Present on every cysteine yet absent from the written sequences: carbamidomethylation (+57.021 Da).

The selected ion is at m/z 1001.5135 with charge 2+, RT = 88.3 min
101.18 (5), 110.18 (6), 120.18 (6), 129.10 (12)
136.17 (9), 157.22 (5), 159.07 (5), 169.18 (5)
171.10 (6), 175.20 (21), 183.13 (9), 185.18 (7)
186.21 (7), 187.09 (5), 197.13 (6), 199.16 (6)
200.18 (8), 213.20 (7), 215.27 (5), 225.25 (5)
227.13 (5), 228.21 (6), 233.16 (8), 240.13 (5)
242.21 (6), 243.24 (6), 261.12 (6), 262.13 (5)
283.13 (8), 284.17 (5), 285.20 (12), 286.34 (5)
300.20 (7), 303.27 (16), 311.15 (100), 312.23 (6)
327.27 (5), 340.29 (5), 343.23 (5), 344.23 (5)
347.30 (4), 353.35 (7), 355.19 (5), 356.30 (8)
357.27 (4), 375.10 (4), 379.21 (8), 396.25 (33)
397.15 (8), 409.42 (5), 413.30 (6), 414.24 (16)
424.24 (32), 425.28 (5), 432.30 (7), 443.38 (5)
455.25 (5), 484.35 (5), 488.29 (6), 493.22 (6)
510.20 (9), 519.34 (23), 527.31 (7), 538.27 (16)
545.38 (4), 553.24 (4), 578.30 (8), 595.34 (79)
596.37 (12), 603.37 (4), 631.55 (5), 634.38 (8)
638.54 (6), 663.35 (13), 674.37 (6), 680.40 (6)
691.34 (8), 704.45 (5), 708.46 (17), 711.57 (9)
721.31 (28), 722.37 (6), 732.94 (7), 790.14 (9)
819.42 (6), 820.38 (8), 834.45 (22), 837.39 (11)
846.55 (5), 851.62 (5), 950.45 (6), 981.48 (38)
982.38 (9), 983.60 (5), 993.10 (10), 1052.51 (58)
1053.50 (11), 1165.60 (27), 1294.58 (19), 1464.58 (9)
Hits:
  (pyro)-QAQINGLEIAFLSDSEKR, very high
Modified residues: cyclisation to pyroglutamate on the N-terminus; Elemental formula: C87H140N24O30; Calculated monoisotopic mass: 2001.0167 Da; Order not fixed by the main ion series: Q1-A2
Fragment assignments:
120.18 immonium F
157.22 y1-H2O
175.20 y1
183.13 b2
283.13 a3
285.20 y2-H2O
303.27 y2
311.15 b3
396.25 a4
414.24 y3-H2O
424.24 b4
425.28 b4 iso1
432.30 y3
510.20 a5
519.34 y4
538.27 b5
578.30 b6-NH3
595.34 b6
596.37 b6 iso1
634.38 y5
680.40 a7
691.34 b7-NH3
708.46 b7
721.31 y6
722.37 y6 iso1
732.94 y13++
790.14 y14++
819.42 b8-H2O
820.38 b8-NH3
834.45 y7
837.39 b8
846.55 y15++
950.45 b9
981.48 y8
982.38 y8 iso1
1052.51 y9
1053.50 y9 iso1
1165.60 y10
1294.58 y11

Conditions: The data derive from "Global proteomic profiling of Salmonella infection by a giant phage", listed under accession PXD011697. The sample was sourced from Salmonella phage SPN3US. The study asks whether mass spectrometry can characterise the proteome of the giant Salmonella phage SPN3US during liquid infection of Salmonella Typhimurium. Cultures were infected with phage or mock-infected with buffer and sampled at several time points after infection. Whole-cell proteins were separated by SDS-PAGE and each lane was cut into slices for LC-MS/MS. Recorded for this sample: material: cells; medium: M9CA medium with glucose. Protein cleavage by trypsin. Acquisition was done on Orbitrap Fusion Lumos. The fragment scans are low resolution (about ±0.5 m/z).